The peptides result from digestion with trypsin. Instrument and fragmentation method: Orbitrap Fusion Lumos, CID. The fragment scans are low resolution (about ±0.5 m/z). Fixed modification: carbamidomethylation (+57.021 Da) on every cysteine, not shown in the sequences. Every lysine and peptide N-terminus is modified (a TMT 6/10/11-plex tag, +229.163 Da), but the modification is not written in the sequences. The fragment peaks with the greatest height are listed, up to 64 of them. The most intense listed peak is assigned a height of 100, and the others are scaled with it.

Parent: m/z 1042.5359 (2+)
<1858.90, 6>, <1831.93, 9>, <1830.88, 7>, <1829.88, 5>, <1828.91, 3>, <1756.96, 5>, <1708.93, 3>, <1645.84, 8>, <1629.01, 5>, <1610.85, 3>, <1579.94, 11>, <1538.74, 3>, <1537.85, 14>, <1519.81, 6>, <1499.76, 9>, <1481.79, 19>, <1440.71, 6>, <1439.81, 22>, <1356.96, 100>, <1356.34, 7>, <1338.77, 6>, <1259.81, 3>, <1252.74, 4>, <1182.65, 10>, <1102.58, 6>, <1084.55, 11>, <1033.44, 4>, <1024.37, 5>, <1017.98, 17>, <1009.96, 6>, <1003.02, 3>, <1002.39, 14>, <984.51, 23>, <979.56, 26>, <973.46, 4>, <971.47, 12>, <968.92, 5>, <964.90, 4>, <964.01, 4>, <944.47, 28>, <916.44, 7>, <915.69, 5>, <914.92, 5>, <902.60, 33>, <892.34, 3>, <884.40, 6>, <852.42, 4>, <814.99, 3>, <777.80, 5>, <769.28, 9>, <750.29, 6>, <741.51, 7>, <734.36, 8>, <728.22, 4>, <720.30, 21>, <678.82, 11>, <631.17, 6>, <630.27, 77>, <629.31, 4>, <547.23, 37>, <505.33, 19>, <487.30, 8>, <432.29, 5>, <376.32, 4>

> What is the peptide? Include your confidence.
{"AMDT(ph)PKPAGGDEK": "99%"}

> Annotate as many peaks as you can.
m/z 1356.96: y9+
m/z 630.27: b4-H3PO4+
m/z 547.23: b3+
m/z 902.60: y7+
m/z 1439.81: y10-H3PO4+
m/z 1481.79: b11-H3PO4+
m/z 505.33: y2+
m/z 1537.85: y10+
m/z 678.82: y9++
m/z 1579.94: b11+
m/z 1084.55: b6-H3PO4+
m/z 1182.65: b6+
m/z 769.28: y10++
m/z 487.30: y2-H2O+
m/z 734.36: y5+
m/z 741.51: b11-H3PO4++
m/z 884.40: y7-H2O+
m/z 1519.81: y10-H2O+
m/z 631.17: b4-H3PO4+ iso1
m/z 1338.77: y9-H2O+
m/z 1440.71: y10-H3PO4+ iso1
m/z 432.29: b2+
m/z 376.32: y1+
m/z 728.22: b4+
m/z 1252.74: b8-H3PO4+
m/z 1259.81: y8+
m/z 1538.74: y10+ iso1
m/z 1610.85: b12-H3PO4+
m/z 1708.93: b12+

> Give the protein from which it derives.
Proliferation marker protein Ki-67 (MKI67, P46013), residues 2265 to 2277.